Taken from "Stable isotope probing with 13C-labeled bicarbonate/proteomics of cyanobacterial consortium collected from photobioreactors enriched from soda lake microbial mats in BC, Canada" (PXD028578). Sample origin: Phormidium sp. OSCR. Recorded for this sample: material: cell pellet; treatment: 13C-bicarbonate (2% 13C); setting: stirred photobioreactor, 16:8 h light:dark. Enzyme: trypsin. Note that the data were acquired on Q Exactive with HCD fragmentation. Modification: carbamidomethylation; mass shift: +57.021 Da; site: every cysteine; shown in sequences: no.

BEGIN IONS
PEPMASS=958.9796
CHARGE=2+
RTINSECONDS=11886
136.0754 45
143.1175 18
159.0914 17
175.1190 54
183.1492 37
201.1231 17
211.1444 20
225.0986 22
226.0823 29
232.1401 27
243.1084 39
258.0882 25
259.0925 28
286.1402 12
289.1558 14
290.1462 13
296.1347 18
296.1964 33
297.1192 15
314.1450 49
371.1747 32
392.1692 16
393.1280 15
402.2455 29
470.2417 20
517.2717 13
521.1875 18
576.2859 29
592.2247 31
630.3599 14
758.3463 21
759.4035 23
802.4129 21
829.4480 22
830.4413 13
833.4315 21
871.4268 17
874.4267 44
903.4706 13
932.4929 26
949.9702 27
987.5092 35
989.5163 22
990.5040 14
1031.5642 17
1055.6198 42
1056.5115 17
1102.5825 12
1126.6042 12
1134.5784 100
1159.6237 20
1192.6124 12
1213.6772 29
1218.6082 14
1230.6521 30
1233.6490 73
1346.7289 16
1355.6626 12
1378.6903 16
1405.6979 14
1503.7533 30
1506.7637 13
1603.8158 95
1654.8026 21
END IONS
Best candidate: QNAPCIVFIDEIDAVGR, 0.99
Chemical formula: C83H133N23O27S; Calculated monoisotopic mass: 1915.9462 Da; Explained intensity: 51%; Bonds covered: 14 of 16; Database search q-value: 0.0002; Stretches of unproven order: Q1-N2, A14-V15
Ion assignments: 175.1190 (y1), 225.0986 (b2-H2O), 226.0823 (b2-NH3), 232.1401 (y2), 243.1084 (b2), 258.0882 (int PC), 286.1402 (int DAV), 296.1347 (b3-H2O), 297.1192 (b3-NH3), 314.1450 (b3), 371.1747 (int PCI), 402.2455 (y4), 470.2417 (int PCIV), 517.2717 (y5), 630.3599 (y6), 759.4035 (y7), 802.4129 (y14²⁺), 874.4267 (y8), 949.9702 (precursor-H2O²⁺), 987.5092 (y9), 1134.5784 (y10), 1233.6490 (y11), 1346.7289 (y12), 1506.7637 (y13), 1603.8158 (y14)